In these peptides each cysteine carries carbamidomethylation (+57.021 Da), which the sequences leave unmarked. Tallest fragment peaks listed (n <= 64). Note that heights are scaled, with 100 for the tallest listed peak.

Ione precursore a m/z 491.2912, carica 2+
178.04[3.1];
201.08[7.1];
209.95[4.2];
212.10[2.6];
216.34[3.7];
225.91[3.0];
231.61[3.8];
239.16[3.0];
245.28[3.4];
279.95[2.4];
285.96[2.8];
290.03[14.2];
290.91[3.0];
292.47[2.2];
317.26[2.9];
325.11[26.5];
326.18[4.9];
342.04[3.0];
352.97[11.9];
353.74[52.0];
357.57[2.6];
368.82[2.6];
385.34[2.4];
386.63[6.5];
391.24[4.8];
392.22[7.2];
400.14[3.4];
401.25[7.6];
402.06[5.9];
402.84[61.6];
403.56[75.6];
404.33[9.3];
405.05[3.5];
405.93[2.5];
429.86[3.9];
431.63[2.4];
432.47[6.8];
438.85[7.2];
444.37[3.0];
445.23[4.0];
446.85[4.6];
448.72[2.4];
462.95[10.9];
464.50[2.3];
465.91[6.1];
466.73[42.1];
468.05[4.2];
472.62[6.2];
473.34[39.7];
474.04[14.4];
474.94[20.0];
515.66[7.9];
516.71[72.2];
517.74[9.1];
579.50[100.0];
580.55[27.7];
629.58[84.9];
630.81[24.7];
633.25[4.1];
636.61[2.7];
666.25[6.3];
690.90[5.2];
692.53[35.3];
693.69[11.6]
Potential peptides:
1. [Gln->pyro-Glu]-QAAVLLLDR [likely, 80%]
Measured neutral mass: 980.568 Da
Labelled peaks:
y2: 290.03
y3: 403.56
y4: 516.71
y5: 629.58
b6: 579.50
b7: 692.53
y3-18: 385.34
y4 M+1: 517.74
b6 M+1: 580.55
b7 M+1: 693.69

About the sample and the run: In terms of species, the sample is from Streptomyces lividans TK24. The sample: strain: TK24; material: culture supernatant (secretome); medium: minimal medium; time: late-log exponential phase; method: in-solution digestion. The proteins underwent trypsin digestion. Spectra were acquired by CID fragmentation. Expect fragment mass errors of up to 0.5 m/z.